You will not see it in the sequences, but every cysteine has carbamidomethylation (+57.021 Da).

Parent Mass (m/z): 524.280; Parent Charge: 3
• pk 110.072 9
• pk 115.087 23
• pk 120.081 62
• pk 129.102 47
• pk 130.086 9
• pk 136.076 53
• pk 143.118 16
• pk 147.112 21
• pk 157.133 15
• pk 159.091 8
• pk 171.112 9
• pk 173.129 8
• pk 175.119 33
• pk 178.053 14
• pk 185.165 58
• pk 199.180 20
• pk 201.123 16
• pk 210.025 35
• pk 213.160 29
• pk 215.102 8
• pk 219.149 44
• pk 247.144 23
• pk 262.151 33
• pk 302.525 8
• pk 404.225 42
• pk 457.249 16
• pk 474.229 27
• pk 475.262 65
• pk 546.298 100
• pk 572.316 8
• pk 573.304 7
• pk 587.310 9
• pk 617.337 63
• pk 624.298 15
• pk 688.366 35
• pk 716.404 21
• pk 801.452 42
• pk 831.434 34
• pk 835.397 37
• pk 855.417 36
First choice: AGIGLDNVDVAAATQR
Confidence: strong, 90%
Modified residues: none | Intensity explained: 37% | Bonds covered: 7 of 15 | Protein: D-3-phosphoglycerate dehydrogenase (serA, Q0RDI9) | Position in protein: 70-85 | Species: Frankia alni | Observed mass: 1569.818 Da | Residues the ladder does not order: A1-V8, T14-Q15
What each peak is: 175.119 = y1 | 404.225 = y3 | 475.262 = y4 | 546.298 = y5 | 617.337 = y6 | 716.404 = y7 | 831.434 = y8 | 855.417 = b9 | 457.249 = y4-18 | 624.298 = b7-17

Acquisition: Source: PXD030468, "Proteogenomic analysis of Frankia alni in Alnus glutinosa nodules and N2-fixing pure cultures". The material is from Frankia alni. Proteogenomic comparison of the nitrogen-fixing actinobacterium Frankia alni in symbiosis (Alnus glutinosa root nodules, 21 days after inoculation) with nitrogen-replete pure cultures grown on propionate and ammonium. Proteins were quantified by spectral counting to find those more or less abundant in nodules. The proteins underwent trypsin digestion. Acquired on Q Exactive HF.